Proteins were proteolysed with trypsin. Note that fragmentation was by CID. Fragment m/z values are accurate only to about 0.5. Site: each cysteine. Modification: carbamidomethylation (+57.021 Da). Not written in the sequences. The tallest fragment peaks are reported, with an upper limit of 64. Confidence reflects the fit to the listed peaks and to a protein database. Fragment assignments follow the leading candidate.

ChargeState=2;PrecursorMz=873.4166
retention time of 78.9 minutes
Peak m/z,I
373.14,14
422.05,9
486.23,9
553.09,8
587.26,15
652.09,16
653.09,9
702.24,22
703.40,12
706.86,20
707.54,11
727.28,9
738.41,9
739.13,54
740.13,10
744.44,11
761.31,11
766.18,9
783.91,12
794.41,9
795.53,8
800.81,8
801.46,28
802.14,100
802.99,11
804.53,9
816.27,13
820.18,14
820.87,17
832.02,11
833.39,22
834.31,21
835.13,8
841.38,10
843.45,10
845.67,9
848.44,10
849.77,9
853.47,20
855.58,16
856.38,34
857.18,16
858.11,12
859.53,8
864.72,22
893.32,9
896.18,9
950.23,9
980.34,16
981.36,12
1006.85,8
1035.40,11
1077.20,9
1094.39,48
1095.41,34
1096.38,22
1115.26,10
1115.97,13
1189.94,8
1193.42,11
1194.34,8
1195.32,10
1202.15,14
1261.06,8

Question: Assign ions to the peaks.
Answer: 373.14 -> y3 +VVR | 486.23 -> y4 +L | 587.26 -> y5 +T | 702.24 -> y6 +D | 833.39 -> y7 +M | 980.34 -> y8 +F | 1094.39 -> y9 +N | 1193.42 -> y10 +V | 727.28 -> y12^2+ +EM | 422.05 -> b3 +YEE | 553.09 -> b4 +M | 652.09 -> b5 +V | 766.18 -> b6 +N | 816.27 -> y7-17 | 896.18 -> b7-17 | 653.09 -> b5 isotope | 703.40 -> y6 isotope | 981.36 -> y8 isotope | 1095.41 -> y9 isotope | 1194.34 -> y10 isotope

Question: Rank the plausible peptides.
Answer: YEEMVNFMDTLVVR [99%]

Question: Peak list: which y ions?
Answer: y3, y4, y5, y6, y7, y8, y9, y10 and y12.

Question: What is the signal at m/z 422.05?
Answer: m/z 422.05 is identified as b3, representing the first 3 residues (YEE), charge 1+.

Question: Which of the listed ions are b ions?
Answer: b3, b4, b5 and b6.